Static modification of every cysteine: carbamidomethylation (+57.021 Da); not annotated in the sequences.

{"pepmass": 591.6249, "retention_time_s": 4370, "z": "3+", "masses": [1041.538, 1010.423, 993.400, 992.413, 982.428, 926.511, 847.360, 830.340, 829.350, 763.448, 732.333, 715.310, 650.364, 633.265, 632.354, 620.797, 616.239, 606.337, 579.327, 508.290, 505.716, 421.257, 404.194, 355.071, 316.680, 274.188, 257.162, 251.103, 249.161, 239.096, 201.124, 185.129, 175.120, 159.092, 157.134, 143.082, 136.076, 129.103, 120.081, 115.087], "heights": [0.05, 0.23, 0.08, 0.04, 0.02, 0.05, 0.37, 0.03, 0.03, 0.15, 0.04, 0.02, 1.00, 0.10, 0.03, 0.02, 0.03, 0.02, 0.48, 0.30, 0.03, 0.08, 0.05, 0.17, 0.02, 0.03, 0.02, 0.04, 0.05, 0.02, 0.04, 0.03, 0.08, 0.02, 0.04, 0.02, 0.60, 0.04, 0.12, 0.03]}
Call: FGAQNDVDYIAASFVR
Reliability: confident, 99%
Modifications: none
Molecular formula: C80H117N21O25
Calculated mass: 1771.8529 Da
Mass error: -0.0 ppm
Share of listed intensity explained: 91%
Bonds covered: 11 of 15
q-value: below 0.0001
Order not shown by the fragments: F1-Q4, N5-D6
Fragment assignments: {"115.087": "internal-AA-CO", "120.081": "imm F", "136.076": "imm Y", "143.082": "internal-AA", "157.134": "internal-IA-CO", "175.120": "y1+", "185.129": "internal-IA", "257.162": "y2-NH3+", "274.188": "y2+", "316.680": "y6-H2O++", "404.194": "b4+", "421.257": "y3+", "508.290": "y4+", "579.327": "y5+", "616.239": "b6-NH3+", "632.354": "y6-H2O+", "633.265": "b6+", "650.364": "y6+", "715.310": "b7-NH3+", "732.333": "b7+", "763.448": "y7+", "829.350": "b8-H2O+", "830.340": "b8-NH3+", "847.360": "b8+", "926.511": "y8+", "982.428": "a9+", "992.413": "b9-H2O+", "993.400": "b9-NH3+", "1010.423": "b9+", "1041.538": "y9+"}

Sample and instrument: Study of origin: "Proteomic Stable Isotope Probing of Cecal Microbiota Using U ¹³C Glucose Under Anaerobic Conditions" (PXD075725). Recorded for this sample: organism: mouse cecal microbiota; treatment: 100% U-13C glucose labelling; medium: deoxygenated M9 medium with 0.3 g/L sodium thioglycolate; setting: anaerobic incubation. Digestion of the proteins employed trypsin. Instrument and fragmentation method: Orbitrap Fusion Lumos, HCD.